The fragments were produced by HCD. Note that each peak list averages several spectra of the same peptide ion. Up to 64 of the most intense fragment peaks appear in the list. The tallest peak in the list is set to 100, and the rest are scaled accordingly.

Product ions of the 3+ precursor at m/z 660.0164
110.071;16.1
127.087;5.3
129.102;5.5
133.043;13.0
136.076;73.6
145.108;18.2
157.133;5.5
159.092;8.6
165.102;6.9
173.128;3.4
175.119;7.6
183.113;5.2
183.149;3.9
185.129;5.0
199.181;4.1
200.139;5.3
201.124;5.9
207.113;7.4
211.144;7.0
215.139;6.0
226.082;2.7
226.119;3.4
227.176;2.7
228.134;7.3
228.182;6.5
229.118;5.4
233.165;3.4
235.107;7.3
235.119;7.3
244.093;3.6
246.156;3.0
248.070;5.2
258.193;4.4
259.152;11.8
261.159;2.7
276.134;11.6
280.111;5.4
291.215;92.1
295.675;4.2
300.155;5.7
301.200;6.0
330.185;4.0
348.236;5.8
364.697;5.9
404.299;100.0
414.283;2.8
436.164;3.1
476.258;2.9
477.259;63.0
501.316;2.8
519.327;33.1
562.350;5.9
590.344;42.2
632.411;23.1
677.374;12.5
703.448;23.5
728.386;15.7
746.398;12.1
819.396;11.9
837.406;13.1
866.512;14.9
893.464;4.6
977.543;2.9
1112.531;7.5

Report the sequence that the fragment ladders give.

A neutral mass of 1977.027 Da follows from the precursor at m/z 660.0164 with charge 3+.

The y ladder begins at 19.018 (water plus a proton) and is read from the C-terminus:
y1 291.215: +272.197 = K(+144.10)
y2 404.299: +113.084 = L/I
y3 519.327: +115.028 = D
y4 632.411: +113.084 = L/I
y5 703.448: +71.037 = A
y6 866.512: +163.064 = Y
Last y ion to whole peptide (MH+): 1111.52 = an unassigned stretch

Starting from a proton (1.007), the b series reads from the N-terminus:
b1 259.152: +258.145 = N with the terminal +144.10
b3 477.259: +218.107 = a mass that would fit A + F
b4 590.344: +113.085 = L/I
b5 677.374: +87.030 = S
b 837.406: +160.032 = a mass that would fit C + G
b 1112.531: +275.125 = a mass that would fit F + Q

Together the steps give [iTRAQ4plex]-N(218.107 Da)LS(160.032 Da)(275.125 Da)YALDLK[iTRAQ4plex], with each open stretch written as its mass. I and L are not distinguished.

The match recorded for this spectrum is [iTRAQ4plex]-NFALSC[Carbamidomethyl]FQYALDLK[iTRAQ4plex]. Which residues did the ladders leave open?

218.107 Da is FA, whose residues add up to 218.106.
160.032 Da is C[Carbamidomethyl], whose residues add up to 160.031.
275.125 Da is FQ, whose residues add up to 275.127.
Whole peptide: calculated 1977.027 Da, measured 1977.027.

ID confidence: firm, 99%
Assigned peaks:
133.043  imm. C(cam)
136.076  imm. Y
145.108  whole tag
157.133  int. AL-28
173.128  int. LS-28
183.113  int. LS-18
185.129  int. AL
201.124  int. LS
207.113  int. YA-28
229.118  int. LD
235.107  int. YA
248.070  int. SC[Carbamidomethyl]
259.152  b1
276.134  int. FQ
291.215  y1
300.155  int. ALD
404.299  y2
436.164  int. C[Carbamidomethyl]FQ
476.258  int. QYAL
477.259  b3
501.316  y3-18
519.327  y3
562.350  a4
590.344  b4
632.411  y4
677.374  b5
703.448  y5
819.396  b6-18
837.406  b6
866.512  y6
977.543  y7-17
1112.531  b8